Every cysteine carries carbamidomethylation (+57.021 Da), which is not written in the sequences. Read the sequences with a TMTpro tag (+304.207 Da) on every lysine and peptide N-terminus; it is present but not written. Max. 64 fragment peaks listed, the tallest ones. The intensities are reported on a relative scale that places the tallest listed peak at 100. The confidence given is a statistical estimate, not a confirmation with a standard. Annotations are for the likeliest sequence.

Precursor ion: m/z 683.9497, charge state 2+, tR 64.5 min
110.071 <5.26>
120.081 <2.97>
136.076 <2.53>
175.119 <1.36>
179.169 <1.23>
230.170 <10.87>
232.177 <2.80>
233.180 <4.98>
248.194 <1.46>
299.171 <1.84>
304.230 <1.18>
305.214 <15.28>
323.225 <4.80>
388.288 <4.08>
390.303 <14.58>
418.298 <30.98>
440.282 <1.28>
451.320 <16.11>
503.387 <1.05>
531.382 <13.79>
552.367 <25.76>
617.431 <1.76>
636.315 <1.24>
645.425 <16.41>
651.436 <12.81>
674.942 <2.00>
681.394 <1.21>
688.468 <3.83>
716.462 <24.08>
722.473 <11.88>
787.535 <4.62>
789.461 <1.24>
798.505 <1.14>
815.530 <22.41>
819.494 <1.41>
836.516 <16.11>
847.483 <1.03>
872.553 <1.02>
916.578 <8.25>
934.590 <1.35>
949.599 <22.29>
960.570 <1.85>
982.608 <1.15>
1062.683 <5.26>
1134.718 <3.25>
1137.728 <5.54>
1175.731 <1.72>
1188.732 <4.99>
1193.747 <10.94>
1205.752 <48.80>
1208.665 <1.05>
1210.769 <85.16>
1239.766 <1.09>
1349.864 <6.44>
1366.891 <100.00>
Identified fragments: {"precursor+": 1366.89, "b1+": 418.30, "y2+": 552.37, "b4+": 716.46, "b5+": 815.53, "y6+": 949.60, "b3+": 645.43, "y1+": 451.32, "y5+": 836.52, "intact tag": 305.21, "a1+": 390.30, "b2+": 531.38, "y3+": 651.44, "y4+": 722.47, "b6+": 916.58, "a5+": 787.54, "a4+": 688.47, "precursor-H2O++": 674.94, "internal LNA": 299.17, "a3+": 617.43, "y5-NH3+": 819.49, "b5-NH3+": 798.51, "a2+": 503.39}
Best candidate: ILNAVTK [99%]
Calculated mass: 1365.8841 Da
Mass error: +0.6 ppm
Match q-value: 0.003
Organism: Rattus norvegicus
Cleavage: one end was not made by the enzyme
Stretches of unproven order: none

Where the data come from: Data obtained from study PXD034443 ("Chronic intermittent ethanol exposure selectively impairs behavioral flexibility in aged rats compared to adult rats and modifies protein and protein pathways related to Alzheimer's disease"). Species: Rattus norvegicus. Experimental condition: material: hippocampus; time: young adult (8 weeks old at start); tmt mix: ethanol gavage and water gavage rats; fraction: 21. Proteins were proteolysed with trypsin. The measurements were made on Q Exactive HF.